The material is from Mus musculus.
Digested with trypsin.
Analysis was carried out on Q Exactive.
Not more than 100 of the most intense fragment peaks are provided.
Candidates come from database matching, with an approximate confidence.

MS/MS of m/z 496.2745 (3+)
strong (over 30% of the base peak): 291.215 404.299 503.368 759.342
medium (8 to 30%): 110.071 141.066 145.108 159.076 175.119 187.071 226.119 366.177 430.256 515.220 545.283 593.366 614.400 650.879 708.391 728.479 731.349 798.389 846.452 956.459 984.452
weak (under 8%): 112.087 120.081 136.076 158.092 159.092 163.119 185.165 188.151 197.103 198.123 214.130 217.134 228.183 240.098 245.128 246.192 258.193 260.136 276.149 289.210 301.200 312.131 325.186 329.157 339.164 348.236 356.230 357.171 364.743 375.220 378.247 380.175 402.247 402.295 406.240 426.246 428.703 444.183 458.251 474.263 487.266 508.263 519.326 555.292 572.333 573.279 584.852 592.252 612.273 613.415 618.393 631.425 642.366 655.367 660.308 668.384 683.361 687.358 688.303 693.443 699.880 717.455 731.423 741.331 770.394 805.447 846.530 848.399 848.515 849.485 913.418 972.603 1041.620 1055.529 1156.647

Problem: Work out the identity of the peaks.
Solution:
ion	m/z
y1	291.22
y2	404.30
b7	759.34
y3	503.37
a7	731.35
y9++	593.37
int. PQ	226.12
y4-NH3	614.40
cleaved tag	145.11
y10++	650.88
a2	159.08
b5	515.22
b9	984.45
b2	187.07
y5	728.48
y11++	708.39
a9	956.46
y10-NH3++	642.37
int. PF-CO	217.13
int. DGR	329.16
imm(F)	120.08
y9-NH3++	584.85
int. GRPF	458.25
b7-H2O	741.33
y5-NH3++	356.23
int. DDGR	444.18
y11-NH3++	699.88
y5++	364.74
y7	972.60
y4	631.43
int. PQV	325.19
int. PF	245.13
int. PQ-CO	198.12
int. GR	214.13
b6	612.27
b7++	380.18
b8++	428.70
y4-H2O	613.42
imm(R-NH3)	112.09

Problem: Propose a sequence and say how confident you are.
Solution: ADDGRPFPQVIK[iTRAQ4plex]
Confidence: almost certain, 99%

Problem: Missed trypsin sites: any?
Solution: None present.